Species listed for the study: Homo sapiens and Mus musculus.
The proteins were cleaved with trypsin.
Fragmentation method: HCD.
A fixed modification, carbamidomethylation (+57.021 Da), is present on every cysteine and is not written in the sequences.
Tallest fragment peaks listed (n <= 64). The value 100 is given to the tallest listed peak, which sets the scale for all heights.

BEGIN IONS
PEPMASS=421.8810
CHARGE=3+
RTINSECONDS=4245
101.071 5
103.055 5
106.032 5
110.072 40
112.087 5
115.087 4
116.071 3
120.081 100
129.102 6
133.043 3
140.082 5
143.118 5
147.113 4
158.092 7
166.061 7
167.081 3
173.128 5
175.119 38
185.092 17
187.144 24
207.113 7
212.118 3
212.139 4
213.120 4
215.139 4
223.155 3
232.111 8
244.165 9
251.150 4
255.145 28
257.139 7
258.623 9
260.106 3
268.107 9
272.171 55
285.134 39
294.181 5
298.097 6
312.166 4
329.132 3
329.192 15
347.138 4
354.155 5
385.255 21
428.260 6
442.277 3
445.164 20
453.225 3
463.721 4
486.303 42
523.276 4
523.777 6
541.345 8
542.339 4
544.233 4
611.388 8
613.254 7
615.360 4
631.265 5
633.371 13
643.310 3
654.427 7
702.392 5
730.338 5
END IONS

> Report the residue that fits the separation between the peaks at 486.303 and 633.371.
The interval measures 147.068 and matches phenylalanine (F), residue mass 147.068.

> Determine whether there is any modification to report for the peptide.
No modification to report.

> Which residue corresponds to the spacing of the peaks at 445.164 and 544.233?
The interval measures 99.069 and matches valine (V), residue mass 99.068.

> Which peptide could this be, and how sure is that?
FHCVSFTLPR (prob. 99%)

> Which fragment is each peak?
110.07 -> immonium H | 112.09 -> immonium R-17 | 120.08 -> immonium F | 133.04 -> immonium C(cam) | 158.09 -> y1-17 | 175.12 -> y1 | 187.14 -> int. TL-28 | 215.14 -> int. TL | 232.11 -> int. CV-28 | 255.15 -> y2-17 | 257.14 -> a2 | 260.11 -> int. CV | 272.17 -> y2 | 285.13 -> b2 | 298.10 -> int. HC | 347.14 -> int. CVS | 385.26 -> y3 | 445.16 -> b3 | 486.30 -> y4 | 544.23 -> b4 | 613.25 -> b5-18 | 615.36 -> y5-18 | 631.27 -> b5 | 633.37 -> y5 | 702.39 -> y6-18

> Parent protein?
Pregnancy zone protein (PZP, P20742, Homo sapiens), residues 83 to 92; number of other genes with the same peptide: 1.

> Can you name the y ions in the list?
y1, y2, y3, y4 and y5.

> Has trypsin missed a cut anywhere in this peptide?
Count: 0.

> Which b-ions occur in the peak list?
b2, b3, b4 and b5.